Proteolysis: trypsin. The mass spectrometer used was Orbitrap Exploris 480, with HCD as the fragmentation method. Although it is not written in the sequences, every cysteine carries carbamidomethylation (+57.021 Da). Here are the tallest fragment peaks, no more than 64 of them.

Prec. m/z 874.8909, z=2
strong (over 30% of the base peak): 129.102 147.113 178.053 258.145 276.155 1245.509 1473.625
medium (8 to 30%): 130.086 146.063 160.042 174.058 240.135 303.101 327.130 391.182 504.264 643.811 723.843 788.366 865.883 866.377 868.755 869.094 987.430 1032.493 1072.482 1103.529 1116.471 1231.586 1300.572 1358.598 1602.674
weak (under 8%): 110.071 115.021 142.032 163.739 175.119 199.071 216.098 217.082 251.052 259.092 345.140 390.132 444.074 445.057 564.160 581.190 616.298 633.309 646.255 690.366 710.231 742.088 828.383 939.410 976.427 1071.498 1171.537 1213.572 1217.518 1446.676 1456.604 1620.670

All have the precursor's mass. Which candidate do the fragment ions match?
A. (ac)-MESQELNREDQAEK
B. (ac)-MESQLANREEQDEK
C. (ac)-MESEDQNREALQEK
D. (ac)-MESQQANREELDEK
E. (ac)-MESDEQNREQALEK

D
Tally of matched b and y ions: 12 for A, 14 for B, 10 for C, 22 for D and 10 for E.

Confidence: 99%
Peak identities: 129.102: y1-H2O; 130.086: y1-NH3; 146.063: a1; 147.113: y1; 174.058: b1; 199.071: ES-H2O internal; 216.098: SQ internal; 217.082: ES internal; 258.145: y2-H2O; 259.092: EE internal; 276.155: y2; 303.101: b2; 327.130: ESQ-H2O internal; 345.140: ESQ internal; 390.132: b3; 391.182: y3; 504.264: y4; 616.298: y10²⁺; 633.309: y5; 646.255: b5; 723.843: y12²⁺; 788.366: y13²⁺; 865.883: prec-H2O²⁺; 866.377: prec-NH3²⁺; 987.430: b8; 1032.493: y8; 1103.529: y9; 1116.471: b9; 1213.572: y10-H2O; 1217.518: a10; 1231.586: y10; 1245.509: b10; 1358.598: b11; 1446.676: y12; 1456.604: b12-NH3; 1473.625: b12; 1602.674: b13